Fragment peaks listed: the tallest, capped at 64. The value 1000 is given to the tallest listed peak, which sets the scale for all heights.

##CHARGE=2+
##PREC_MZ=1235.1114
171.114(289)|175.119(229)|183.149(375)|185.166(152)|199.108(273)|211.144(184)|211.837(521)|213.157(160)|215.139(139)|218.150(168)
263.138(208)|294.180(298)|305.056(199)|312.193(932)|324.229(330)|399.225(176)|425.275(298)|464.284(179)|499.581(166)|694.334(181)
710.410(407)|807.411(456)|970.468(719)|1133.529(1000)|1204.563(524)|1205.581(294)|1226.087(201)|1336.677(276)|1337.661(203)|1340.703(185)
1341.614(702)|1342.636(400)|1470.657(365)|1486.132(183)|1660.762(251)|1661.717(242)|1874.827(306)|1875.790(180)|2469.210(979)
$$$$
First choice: TPILGLDVW[Trp->Kynurenin]EHAYYLNYQNR - highly likely, 90%
Mods: oxidation to kynurenine on W9; Calculated monoisotopic mass: 2468.2125 Da; Share of listed intensity explained: 74%; Bonds covered: 14 of 19; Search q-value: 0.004; Protein: Superoxide dismutase [Mn] (sodA, P54375); Protein positions: 158-177; Taxon: Bacillus subtilis; Observed mass: 2468.208 Da; Residues the ladder does not order: T1-P2, G5-L6, N16-N19
Annotated peaks:
171.114  a2
175.119  y1
183.149  int PI-CO
199.108  b2
211.144  int PI
294.180  b3-H2O
312.193  b3
324.229  int PIL
399.225  int LGLD
425.275  b4
464.284  b5-H2O
694.334  y5
710.410  b7
807.411  y6
970.468  y7
1133.529  y8
1204.563  y9
1226.087  prec-H2O²⁺
1336.677  b12
1341.614  y10
1470.657  y11
1660.762  y12
1874.827  y14
2469.210  prec

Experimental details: This one is from Bacillus subtilis subsp. subtilis str. 168. Cleavage enzyme: trypsin. MS used: Q Exactive.